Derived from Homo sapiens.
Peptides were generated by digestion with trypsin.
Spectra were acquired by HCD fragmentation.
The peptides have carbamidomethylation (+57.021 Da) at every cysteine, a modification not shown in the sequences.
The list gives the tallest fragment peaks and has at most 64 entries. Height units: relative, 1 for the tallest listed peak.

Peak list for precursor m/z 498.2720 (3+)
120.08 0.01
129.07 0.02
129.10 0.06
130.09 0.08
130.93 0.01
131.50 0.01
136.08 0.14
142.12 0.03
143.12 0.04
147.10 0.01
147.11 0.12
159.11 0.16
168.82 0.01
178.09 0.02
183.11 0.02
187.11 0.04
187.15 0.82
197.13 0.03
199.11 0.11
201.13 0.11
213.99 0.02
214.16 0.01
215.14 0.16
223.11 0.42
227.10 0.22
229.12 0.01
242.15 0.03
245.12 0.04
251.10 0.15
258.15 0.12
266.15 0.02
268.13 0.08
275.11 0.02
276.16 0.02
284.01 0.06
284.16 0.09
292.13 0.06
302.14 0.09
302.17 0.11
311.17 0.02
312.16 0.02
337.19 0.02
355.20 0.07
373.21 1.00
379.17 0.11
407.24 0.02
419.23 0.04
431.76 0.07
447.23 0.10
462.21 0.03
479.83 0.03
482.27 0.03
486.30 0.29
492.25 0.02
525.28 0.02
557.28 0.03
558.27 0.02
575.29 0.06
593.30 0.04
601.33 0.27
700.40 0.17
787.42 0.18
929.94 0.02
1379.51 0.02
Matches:
* TISYQLSVDIPEK 0.99
Mods: none | Elemental formula: C67H109N15O23 | Precursor error: +8.1 ppm | Protein: Glutamate-rich protein 6 (ERICH6, Q7L0X2) | Taxon: Homo sapiens | Measured neutral mass: 1491.794 Da
Explained peaks:
120.08 0.01 ?
129.07 0.02 ?
129.10 0.06 y1-H2O+
130.09 0.08 y1-NH3+
130.93 0.01 ?
131.50 0.01 ?
136.08 0.14 imm Y
142.12 0.03 ?
143.12 0.04 ?
147.10 0.01 ?
147.11 0.12 y1+
159.11 0.16 ?
168.82 0.01 ?
178.09 0.02 ?
183.11 0.02 int(IS-H2O)
187.11 0.04 y3++
187.15 0.82 a2+
197.13 0.03 b2-H2O+
199.11 0.11 int(PE-CO)
201.13 0.11 int(IS)
213.99 0.02 ?
214.16 0.01 int(QL-CO)
215.14 0.16 b2+
223.11 0.42 int(SY-CO)
227.10 0.22 int(PE)
229.12 0.01 int(DI)
242.15 0.03 int(QL)
245.12 0.04 ?
251.10 0.15 int(SY)
258.15 0.12 y2-H2O+
266.15 0.02 ?
268.13 0.08 ?
275.11 0.02 ?
276.16 0.02 y2+
284.01 0.06 ?
284.16 0.09 b3-H2O+
292.13 0.06 int(YQ)
302.14 0.09 int(SVD)
302.17 0.11 b3+
311.17 0.02 ?
312.16 0.02 ?
337.19 0.02 ?
355.20 0.07 y3-H2O+
373.21 1.00 y3+
379.17 0.11 int(SYQ)
407.24 0.02 ?
419.23 0.04 ?
431.76 0.07 ?
447.23 0.10 b4-H2O+
462.21 0.03 ?
479.83 0.03 ?
482.27 0.03 ?
486.30 0.29 y4+
492.25 0.02 ?
525.28 0.02 ?
557.28 0.03 ?
558.27 0.02 ?
575.29 0.06 b5-H2O+
593.30 0.04 b5+
601.33 0.27 y5+
700.40 0.17 y6+
787.42 0.18 y7+
929.94 0.02 ?
1379.51 0.02 ?